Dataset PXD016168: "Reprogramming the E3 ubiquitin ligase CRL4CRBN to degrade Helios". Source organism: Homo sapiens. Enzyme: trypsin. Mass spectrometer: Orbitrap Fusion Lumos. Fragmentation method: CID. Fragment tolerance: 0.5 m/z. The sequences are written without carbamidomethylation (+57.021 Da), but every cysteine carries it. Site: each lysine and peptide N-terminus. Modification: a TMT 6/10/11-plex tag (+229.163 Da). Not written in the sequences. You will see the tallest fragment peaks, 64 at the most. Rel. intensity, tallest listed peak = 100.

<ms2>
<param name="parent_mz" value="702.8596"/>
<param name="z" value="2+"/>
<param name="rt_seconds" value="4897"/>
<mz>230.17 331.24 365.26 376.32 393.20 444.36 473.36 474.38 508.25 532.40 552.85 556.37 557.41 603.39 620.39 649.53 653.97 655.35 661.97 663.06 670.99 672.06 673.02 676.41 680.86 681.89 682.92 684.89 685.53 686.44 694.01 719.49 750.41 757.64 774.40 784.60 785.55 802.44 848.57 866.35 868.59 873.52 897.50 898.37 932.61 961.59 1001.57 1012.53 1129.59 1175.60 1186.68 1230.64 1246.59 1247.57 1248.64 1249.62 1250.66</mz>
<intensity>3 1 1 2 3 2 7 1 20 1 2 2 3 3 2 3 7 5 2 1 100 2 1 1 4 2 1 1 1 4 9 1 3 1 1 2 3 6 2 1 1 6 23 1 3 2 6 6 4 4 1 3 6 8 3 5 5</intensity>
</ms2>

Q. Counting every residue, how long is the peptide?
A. 9 residues.

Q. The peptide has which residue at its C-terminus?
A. Arginine, symbol R.

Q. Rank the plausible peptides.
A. YDFFAQQTR
Certainty: confident

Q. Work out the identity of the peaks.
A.
897.50 → y7
508.25 → b2
694.01 → precursor-18^2+
873.52 → b5
1012.53 → y8
1001.57 → b6
802.44 → b4
655.35 → b3
1129.59 → b7
393.20 → b1
750.41 → y6
1230.64 → b8
603.39 → y5
898.37 → y7 M+1

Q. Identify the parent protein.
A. Mesoderm induction early response protein 1 (MIER1, Q8N108), residues 336 to 344.